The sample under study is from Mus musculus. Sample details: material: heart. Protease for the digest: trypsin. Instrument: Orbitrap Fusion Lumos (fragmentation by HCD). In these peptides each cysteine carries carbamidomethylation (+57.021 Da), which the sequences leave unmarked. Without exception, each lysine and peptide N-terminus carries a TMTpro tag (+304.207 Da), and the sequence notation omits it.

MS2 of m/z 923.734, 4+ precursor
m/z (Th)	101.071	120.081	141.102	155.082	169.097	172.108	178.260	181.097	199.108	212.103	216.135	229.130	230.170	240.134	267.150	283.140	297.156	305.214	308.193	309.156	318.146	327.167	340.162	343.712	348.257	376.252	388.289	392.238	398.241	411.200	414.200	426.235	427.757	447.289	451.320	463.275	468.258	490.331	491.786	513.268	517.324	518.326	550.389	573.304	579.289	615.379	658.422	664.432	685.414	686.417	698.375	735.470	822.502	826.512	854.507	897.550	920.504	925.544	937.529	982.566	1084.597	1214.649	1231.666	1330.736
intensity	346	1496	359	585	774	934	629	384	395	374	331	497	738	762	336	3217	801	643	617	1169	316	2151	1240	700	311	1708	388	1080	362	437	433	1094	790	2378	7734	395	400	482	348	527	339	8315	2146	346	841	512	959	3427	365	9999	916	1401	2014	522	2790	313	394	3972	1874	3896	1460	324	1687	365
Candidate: AAAPAPAAGPGQMSFTFASPTQVFFDSANVK
Confidence: 99%
PTMs: only the fixed ones | Formula: C156[13C]14H257N37[15N]4O48S | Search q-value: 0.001 | Protein: ATP synthase F(1) complex subunit delta, mitochondrial (Atp5f1d, Q9D3D9) | Location: 26-56 | Species: Mus musculus | Neutral mass: 3690.907 Da | Specificity: one end was not made by the enzyme
Interpreted peaks: imm Q 101.071; imm F 120.081; int. AP-CO 141.102; int. GP 155.082; int. AP 169.097; int. PT-H2O 181.097; int. PT 199.108; int. GPG 212.103; int. AAP 240.134; int. PGQ 283.140; int. PAAG 297.156; whole tag 305.214; int. PTQ-H2O 309.156; int. PTQ 327.167; int. GPGQ 340.162; a1 348.257; b1 376.252; int. SPTQ 414.200; int. PTQV 426.235; b2 447.289; y1 451.320; a3 490.331; b3 518.326; y2 550.389; int. PTQVF 573.304; b4 615.379; a5 658.422; y3 664.432; b5 686.417; y4 735.470; y5 822.502; a7 826.512; b7 854.507; a8 897.550; y6-NH3 920.504; b8 925.544; y6 937.529; b9 982.566; y7 1084.597; y8-NH3 1214.649; y8 1231.666; y9 1330.736